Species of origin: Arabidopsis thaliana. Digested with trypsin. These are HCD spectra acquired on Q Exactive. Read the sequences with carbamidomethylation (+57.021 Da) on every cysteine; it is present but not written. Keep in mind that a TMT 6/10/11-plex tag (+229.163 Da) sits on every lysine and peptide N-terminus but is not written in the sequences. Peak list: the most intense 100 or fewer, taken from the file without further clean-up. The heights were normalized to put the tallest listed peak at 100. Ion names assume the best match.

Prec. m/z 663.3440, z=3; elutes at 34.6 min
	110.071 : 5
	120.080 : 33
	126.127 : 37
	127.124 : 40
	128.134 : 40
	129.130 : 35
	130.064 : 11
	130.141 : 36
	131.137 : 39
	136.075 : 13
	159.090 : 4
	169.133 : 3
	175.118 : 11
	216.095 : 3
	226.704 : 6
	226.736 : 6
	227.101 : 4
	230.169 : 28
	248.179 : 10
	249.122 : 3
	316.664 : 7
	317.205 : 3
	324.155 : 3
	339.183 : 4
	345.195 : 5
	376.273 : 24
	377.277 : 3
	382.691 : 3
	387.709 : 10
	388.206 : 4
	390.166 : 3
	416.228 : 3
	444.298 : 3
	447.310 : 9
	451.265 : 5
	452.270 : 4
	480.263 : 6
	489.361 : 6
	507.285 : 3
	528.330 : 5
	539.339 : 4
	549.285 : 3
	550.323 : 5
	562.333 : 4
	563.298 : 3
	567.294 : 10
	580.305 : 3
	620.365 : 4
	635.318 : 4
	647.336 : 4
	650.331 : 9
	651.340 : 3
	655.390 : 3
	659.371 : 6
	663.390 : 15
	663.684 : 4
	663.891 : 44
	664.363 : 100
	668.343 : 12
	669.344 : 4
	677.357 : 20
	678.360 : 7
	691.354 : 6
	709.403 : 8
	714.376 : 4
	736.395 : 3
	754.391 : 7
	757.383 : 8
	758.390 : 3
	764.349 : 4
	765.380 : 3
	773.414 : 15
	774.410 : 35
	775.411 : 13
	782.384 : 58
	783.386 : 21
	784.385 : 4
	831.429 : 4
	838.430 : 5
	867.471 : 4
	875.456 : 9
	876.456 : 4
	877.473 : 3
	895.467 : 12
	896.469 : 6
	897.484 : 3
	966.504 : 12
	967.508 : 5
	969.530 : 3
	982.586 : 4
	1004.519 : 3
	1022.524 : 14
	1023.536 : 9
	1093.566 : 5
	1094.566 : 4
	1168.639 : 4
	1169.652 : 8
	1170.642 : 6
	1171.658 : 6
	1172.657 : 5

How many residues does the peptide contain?
15 residues long.

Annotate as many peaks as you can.
ion	m/z
y(1)	175.12
y(3)	451.27
y(4)	580.31
y(5)	677.36
y(5)²⁺	339.18
y(6)	774.41
y(6)²⁺	387.71
y(7)	875.46
y(8)	1022.52
y(9)	1093.57
b(2)	480.26
b(3)	567.29
b(4)	668.34
b(5)	782.38
b(6)	895.47
b(7)	966.50
y(6)-NH3	757.38
y(8)-H2O	1004.52
b(3)-H2O	549.29
b(4)-H2O	650.33
a(5)	754.39
a(6)	867.47
TN internal	216.10
PE internal	227.10
FT internal	249.12
PPE internal	324.16
PEY internal	390.17
immonium F	120.08
immonium Y	136.08
intact tag	230.17
reporter ion	126.13
reporter ion	127.12
reporter ion	128.13
reporter ion	129.13
reporter ion	130.14
reporter ion	131.14
y(6)²⁺ iso1	388.21
b(4)-H2O iso1	651.34
b(4) iso1	669.34
y(5) iso1	678.36
y(6)-NH3 iso1	758.39
y(6) iso1	775.41
b(5) iso1	783.39
b(5) iso2	784.39
y(7) iso1	876.46
y(7) iso2	877.47
b(6) iso1	896.47
b(6) iso2	897.48
b(7) iso1	967.51
y(8) iso1	1023.54
y(9) iso1	1094.57

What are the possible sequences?
SYSTNLAFTPPEYLR
Match confidence: 99%

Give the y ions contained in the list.
y1, y3, y4, y5, y6, y7, y8 and y9.

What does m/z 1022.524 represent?
That's y(8) at m/z 1022.524, in other words the last 8 residues (FTPPEYLR), charge 1+.

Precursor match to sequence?
From the calculated m/z, 663.3491, an error of -7.6 ppm follows.

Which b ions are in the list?
b2, b3, b4, b5, b6 and b7.